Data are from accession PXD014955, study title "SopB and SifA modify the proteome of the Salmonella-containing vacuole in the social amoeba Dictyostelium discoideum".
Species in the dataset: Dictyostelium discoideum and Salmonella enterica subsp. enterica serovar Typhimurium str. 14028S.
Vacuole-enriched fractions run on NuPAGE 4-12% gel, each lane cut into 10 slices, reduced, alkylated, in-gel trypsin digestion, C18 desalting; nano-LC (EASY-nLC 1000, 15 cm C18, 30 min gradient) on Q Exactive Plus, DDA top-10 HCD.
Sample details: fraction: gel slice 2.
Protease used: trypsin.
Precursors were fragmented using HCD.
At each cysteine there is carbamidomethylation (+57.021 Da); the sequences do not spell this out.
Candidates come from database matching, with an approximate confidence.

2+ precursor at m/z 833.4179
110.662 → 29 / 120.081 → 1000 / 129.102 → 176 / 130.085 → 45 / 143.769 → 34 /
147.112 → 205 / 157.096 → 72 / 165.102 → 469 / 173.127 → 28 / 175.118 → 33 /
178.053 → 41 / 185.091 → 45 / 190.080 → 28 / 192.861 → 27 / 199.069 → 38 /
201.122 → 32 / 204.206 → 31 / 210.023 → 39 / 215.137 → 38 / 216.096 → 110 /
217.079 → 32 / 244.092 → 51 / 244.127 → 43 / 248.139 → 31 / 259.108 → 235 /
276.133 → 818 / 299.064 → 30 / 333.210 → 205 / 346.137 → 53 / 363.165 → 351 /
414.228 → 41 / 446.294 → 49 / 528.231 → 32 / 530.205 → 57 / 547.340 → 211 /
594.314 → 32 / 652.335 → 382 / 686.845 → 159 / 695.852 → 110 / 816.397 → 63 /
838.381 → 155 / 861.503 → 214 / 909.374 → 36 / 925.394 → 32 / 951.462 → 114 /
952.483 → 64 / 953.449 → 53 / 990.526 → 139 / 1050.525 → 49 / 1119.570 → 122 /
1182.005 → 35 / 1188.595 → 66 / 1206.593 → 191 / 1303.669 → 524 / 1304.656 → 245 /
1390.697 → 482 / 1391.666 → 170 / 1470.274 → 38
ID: FQSPSEESNITISVK (prob. 99%)
Elemental formula: C72H116N18O27
Cleavages seen: 9 of 14
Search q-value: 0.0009
Source protein: Ubiquitin domain-containing protein (DDB_G0269462, Q55DZ2)
Protein positions: 1418-1432
Taxon: Dictyostelium discoideum
Order not fixed by the main ion series: F1-Q2, P4-S5, S8-I10, S13-V14
Peak identities: 147.11 (y1), 333.21 (y3), 446.29 (y4), 547.34 (y5), 861.50 (y8), 990.53 (y9), 1119.57 (y10), 1303.67 (y12), 652.34 (y12++), 1390.70 (y13), 695.85 (y13++), 276.13 (b2), 363.17 (b3), 129.10 (y1-H2O), 130.09 (y1-NH3), 1188.60 (y11-H2O), 686.85 (y13-H2O++), 259.11 (b2-NH3), 346.14 (b3-NH3), 248.14 (a2), 157.10 (int. SP-CO), 173.13 (int. IS-CO), 185.09 (int. SP), 199.07 (int. SE-H2O), 201.12 (int. IS), 215.14 (int. IT), 216.10 (int. QS), 217.08 (int. SE), 530.21 (int. PSEES), 120.08 (imm(F))